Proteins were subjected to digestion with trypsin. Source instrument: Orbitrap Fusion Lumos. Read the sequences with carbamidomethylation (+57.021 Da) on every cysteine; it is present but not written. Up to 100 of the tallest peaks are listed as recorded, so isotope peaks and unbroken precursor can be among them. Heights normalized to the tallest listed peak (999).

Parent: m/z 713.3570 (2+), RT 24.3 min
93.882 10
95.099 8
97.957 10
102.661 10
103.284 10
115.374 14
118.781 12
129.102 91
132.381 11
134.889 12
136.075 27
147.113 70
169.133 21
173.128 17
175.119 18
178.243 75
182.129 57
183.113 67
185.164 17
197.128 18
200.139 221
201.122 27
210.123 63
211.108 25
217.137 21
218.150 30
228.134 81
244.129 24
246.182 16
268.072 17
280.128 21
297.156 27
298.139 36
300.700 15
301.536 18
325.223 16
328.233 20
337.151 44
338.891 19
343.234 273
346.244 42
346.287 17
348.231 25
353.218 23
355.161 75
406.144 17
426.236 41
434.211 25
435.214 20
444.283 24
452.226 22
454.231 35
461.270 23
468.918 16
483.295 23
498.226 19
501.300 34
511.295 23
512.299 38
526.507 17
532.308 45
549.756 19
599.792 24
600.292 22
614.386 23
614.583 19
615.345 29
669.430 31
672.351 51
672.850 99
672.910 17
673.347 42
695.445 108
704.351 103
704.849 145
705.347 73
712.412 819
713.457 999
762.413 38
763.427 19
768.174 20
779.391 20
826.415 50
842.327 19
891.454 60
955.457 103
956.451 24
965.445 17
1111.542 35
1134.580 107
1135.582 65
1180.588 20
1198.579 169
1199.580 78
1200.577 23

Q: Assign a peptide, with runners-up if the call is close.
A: QVSGVEFM(+15.99)ADKAK - 0.99

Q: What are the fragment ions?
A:
147.113,y1
218.150,y2
346.244,y3
461.270,y4
532.308,y5
826.415,y7
955.457,y8
1111.542,y10
1198.579,y11
599.792,y11++
228.134,b2
965.445,b9
129.102,y1-H2O
201.122,y2-NH3
328.233,y3-H2O
615.345,y6-CH4SO
762.413,y7-CH4SO
891.454,y8-CH4SO
1134.580,y11-CH4SO
210.123,b2-H2O
211.108,b2-NH3
297.156,b3-H2O
298.139,b3-NH3
355.161,b4-NH3
454.231,b5-NH3
200.139,a2
704.351,precursor-H2O++
704.849,precursor-NH3++
244.129,internal DK
600.292,y11++ isotope
705.347,precursor-NH3++ isotope
1135.582,y11-CH4SO isotope
1199.580,y11 isotope
1200.577,y11 2nd isotope

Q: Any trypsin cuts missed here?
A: 1 in total, after K11.

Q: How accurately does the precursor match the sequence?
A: We calculate m/z 713.3558, so the error is +1.7 ppm.